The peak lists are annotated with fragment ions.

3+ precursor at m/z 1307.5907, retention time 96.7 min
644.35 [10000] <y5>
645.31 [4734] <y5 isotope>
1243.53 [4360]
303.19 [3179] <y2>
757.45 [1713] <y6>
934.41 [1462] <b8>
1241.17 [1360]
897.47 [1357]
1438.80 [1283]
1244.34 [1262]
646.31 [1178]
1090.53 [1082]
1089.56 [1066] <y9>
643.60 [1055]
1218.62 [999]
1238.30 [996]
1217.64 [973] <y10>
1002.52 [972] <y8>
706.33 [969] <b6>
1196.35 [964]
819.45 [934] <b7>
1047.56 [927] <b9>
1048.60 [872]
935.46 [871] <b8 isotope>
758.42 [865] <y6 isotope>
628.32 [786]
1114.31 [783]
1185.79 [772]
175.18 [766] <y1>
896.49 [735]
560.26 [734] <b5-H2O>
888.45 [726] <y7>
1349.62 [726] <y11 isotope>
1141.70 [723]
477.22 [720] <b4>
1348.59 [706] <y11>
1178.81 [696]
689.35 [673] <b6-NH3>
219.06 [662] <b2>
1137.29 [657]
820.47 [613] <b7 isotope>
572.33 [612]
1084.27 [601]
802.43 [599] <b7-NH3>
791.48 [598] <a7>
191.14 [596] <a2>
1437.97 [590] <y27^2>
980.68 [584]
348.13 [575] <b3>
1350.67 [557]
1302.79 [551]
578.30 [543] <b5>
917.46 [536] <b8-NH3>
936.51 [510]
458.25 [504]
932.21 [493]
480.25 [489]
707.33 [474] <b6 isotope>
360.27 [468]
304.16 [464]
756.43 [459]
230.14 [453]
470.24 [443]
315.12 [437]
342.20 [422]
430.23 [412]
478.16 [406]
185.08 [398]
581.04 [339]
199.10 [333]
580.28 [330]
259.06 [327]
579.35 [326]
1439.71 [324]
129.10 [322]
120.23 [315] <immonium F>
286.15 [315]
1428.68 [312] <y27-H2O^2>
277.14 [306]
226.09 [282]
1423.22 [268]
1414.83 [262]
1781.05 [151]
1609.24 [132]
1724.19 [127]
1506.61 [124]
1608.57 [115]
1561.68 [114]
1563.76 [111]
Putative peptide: AFEETQIDIPGGGSHGGSSMSLWEVMQSNMIPEDQR
ID confidence: 0.99
Modified residues: none | Matched intensity: 53% | Backbone bonds with an ion: 17 of 35 | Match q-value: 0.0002 | Protein's organism: Mus musculus | Measured neutral mass: 3919.750 Da

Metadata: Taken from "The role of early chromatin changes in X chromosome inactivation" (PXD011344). The biological source of the sample is Mus musculus. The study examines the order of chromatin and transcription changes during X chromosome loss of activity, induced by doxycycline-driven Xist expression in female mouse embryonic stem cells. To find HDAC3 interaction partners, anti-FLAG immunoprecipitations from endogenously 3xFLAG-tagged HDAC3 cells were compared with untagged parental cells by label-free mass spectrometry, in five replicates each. Conditions of this sample: strain: TX1072 female embryonic stem cell line or derived clone; material: embryonic stem cell nuclear extract; extract: anti-FLAG immunoprecipitation, on-bead digest. Proteins were cut into peptides with trypsin. Instrument and fragmentation method: Orbitrap Fusion, HCD. Fragment tolerance: 0.5 m/z.